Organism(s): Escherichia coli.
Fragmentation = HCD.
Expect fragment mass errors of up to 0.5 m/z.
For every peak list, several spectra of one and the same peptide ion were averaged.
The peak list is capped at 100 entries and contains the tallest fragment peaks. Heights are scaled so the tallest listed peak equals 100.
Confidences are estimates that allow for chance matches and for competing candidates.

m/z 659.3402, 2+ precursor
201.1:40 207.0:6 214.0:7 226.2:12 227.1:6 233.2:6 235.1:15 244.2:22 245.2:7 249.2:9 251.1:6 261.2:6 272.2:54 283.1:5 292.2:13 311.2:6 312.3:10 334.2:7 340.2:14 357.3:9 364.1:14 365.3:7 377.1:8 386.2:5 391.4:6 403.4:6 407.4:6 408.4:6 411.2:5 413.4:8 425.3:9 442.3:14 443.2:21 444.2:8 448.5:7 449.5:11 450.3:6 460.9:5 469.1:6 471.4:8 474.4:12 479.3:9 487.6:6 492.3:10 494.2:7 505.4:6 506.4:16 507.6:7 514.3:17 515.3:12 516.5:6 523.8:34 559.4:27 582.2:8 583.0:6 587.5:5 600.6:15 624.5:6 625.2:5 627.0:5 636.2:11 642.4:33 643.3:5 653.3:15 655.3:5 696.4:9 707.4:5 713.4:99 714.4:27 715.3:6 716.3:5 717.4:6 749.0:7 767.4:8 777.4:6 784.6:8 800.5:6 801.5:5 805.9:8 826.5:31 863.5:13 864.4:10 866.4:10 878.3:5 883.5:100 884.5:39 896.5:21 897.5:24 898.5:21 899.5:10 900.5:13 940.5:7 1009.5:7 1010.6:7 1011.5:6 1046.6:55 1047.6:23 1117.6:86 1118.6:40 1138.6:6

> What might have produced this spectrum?
1. SIAYGIAQAMHR, 0.99

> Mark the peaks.
y8	883.5
y6	713.4
y10	1117.6
y9	1046.6
b3	272.2
y10 isotope	1118.6
b2	201.1
y8 isotope	884.5
y9++	523.8
y5	642.4
y7	826.5
y6 isotope	714.4
y10++	559.4
y9 isotope	1047.6
a3	244.2
y3	443.2
y4	514.3
y8++	442.3
y8-NH3	866.4
y2	312.3
b5	492.3
y3-H2O	425.3
y6++	357.3
y3 isotope	444.2
y5 isotope	643.3